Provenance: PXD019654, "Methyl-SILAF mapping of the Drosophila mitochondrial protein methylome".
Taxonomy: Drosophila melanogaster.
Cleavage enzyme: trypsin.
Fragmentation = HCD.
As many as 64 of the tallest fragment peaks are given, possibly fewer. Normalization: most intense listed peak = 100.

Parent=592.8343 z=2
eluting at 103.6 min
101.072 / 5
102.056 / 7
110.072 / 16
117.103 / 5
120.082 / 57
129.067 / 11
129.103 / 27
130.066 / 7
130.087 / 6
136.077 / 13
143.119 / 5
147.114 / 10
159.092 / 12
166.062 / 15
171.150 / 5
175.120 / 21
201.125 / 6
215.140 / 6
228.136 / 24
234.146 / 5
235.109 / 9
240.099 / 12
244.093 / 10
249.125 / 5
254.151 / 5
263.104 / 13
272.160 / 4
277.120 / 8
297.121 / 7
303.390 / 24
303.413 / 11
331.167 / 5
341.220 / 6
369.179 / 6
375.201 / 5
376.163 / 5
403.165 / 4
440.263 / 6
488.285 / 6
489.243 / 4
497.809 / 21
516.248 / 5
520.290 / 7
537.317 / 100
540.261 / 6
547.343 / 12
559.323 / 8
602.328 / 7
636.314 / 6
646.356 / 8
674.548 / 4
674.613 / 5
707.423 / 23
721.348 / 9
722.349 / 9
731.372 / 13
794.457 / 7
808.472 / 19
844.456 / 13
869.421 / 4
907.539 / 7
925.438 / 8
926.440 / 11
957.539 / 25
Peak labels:
101.072 → immonium Q
102.056 → immonium E
175.120 → y1+
228.136 → b2+
341.220 → b3+
489.243 → y4+
602.328 → y5+
731.372 → y6+
844.456 → y7+
957.539 → y8+
Match: VQLLELANER
Confidence: 90%
Modified residues: none; Chemical formula: C51H89N15O17; Calculated monoisotopic mass: 1183.6561 Da; Error: -1.7 ppm; Intensity explained: 17%; Bonds covered: 6 of 9; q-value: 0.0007; Protein match: Drosophila dodeca-satellite protein 1 (Dp1, Q9U982); Protein positions: 729-738; Taxon: Drosophila melanogaster; Measured neutral mass: 1183.654 Da